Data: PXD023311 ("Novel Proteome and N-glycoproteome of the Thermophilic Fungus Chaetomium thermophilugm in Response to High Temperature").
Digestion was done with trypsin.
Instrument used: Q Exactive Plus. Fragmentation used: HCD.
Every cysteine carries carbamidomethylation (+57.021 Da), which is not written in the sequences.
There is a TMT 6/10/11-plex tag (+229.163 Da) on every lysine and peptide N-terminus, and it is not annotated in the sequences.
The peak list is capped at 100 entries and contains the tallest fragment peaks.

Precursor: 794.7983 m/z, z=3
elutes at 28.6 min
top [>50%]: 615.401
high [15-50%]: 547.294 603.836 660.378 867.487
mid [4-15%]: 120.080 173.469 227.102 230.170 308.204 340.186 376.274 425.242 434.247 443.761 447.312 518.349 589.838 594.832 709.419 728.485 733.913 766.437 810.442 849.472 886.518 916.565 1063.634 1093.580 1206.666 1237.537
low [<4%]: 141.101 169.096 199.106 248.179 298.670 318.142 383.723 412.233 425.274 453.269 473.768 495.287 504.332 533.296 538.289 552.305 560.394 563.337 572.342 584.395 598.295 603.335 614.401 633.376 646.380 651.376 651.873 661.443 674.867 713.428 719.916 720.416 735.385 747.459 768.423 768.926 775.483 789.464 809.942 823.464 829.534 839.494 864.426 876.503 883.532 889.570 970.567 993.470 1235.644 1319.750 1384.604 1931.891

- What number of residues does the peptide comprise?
  Length: 19 residues.

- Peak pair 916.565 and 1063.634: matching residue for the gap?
  The step is 147.069; phenylalanine (F) has residue mass 147.068 and matches it.

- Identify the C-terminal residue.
  Lysine (K)

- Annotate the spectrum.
  y1+ +K (376.274), y2+ +A (447.312), y3+ +A (518.349), y4+ +P (615.401), y4++ (308.204), y5+ +I (728.485), y6+ +T (829.534), y7+ +S (916.565), y8+ +F (1063.634), b3+ +AGH (495.287), b4++ +T (298.670), b5+ +I (709.419), b6+ +G (766.437), b6++ (383.723), b7+ +T (867.487), b7++ (434.247), b9+ +PE (1093.580), b9++ (547.294), b10+ +L (1206.666), b10++ (603.836), b11+ +L (1319.750), b11++ (660.378), b12++ +F (733.913), b7-H2O+ (849.472), b7-H2O++ (425.242), b8-H2O++ (473.768), b9-H2O++ (538.289), b10-H2O++ (594.832), b11-H2O++ (651.376), b13-H2O++ (768.423), a7+ (839.494), internal PA-CO (141.101), internal PA (169.096), internal TP (199.106), internal PE (227.102), internal PEL (340.186), internal PELL (453.269), Imm-F (120.080), whole tag (230.170), b11-H2O++ 13C (651.873), b13-H2O++ 13C (768.926)

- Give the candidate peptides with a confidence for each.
  AGHTIGTPELLFSTIPAAK, very high